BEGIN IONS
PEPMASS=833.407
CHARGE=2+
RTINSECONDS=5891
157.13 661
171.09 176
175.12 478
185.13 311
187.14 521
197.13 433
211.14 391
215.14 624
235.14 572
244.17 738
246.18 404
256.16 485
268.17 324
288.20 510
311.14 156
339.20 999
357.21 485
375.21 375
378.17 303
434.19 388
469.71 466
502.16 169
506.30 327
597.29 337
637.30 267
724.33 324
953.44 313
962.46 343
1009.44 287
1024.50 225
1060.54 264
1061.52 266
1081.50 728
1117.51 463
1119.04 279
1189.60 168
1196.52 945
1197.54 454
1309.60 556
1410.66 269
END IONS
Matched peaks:
244.17  y2 +PK
375.21  y3 +M
637.30  y5 +FD
724.33  y6 +S
953.44  y8 +TQ
1081.50  y10 +GA
1196.52  y11 +D
1309.60  y12 +L
1410.66  y13 +T
256.16  b3 +AAI
357.21  b4 +T
339.20  b4-H2O
Potential peptides:
- AAITLDGATQSFDMPK (0.99)
Mods: none | Theoretical neutral mass: 1664.8080 Da | Explained intensity: 39% | Backbone bonds with an ion: 9 of 15 | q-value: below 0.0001 | Stretches of unproven order: A1-I3, G7-A8, T9-Q10, F12-D13, P15-K16

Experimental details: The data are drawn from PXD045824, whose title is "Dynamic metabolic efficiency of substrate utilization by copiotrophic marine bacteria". Species in the dataset: Alteromonas macleodii and Ruegeria pomeroyi DSS-3. Protein cleavage by trypsin. Tandem mass spectra were obtained on Orbitrap Fusion.